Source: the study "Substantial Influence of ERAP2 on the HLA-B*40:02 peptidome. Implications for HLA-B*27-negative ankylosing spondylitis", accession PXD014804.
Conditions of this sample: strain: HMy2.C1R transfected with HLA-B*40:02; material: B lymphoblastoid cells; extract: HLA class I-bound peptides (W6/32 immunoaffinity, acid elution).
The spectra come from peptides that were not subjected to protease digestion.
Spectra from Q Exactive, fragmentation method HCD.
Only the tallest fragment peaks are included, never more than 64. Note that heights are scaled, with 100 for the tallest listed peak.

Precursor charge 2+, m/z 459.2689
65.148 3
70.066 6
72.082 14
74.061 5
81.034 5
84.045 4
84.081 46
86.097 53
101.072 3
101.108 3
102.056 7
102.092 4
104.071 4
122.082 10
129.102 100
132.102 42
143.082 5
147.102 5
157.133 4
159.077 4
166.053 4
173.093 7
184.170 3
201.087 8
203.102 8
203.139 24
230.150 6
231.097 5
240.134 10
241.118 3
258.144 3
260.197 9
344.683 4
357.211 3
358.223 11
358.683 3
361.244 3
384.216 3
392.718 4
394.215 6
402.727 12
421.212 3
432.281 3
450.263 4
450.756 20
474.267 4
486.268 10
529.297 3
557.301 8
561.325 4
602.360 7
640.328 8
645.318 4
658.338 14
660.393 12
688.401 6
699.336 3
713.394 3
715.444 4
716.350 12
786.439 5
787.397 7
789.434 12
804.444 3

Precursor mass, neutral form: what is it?
Applying (m/z − 1.00728) × 2 yields 916.523 Da.

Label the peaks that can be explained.
72.082 is immonium V, 74.061 is immonium T, 84.045 is immonium E-H2O, 84.081 is immonium K-NH3, 86.097 is immonium L/I, 101.108 is a1, 102.056 is immonium E, 132.102 is y1, 230.150 is a2, 240.134 is b2-H2O, 241.118 is b2-NH3, 258.144 is b2, 260.197 is y2, 357.211 is b3, 361.244 is y3, 432.281 is y4, 450.263 is precursor-H2O²⁺, 450.756 is precursor-NH3²⁺, 561.325 is y5, 640.328 is b6-H2O, 658.338 is b6, 660.393 is y6, 786.439 is b7, 789.434 is y7

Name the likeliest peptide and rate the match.
KEVEATKL, probability 0.99

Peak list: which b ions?
b2, b3, b6 and b7.

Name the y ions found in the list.
y1, y2, y3, y4, y5, y6 and y7.

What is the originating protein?
Trichoplein keratin filament-binding protein (TCHP, Q9BT92), residues 230 to 237.

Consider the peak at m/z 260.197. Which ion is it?
Assignment for m/z 260.197: y2, i.e. the last 2 residues (KL), charge 1+.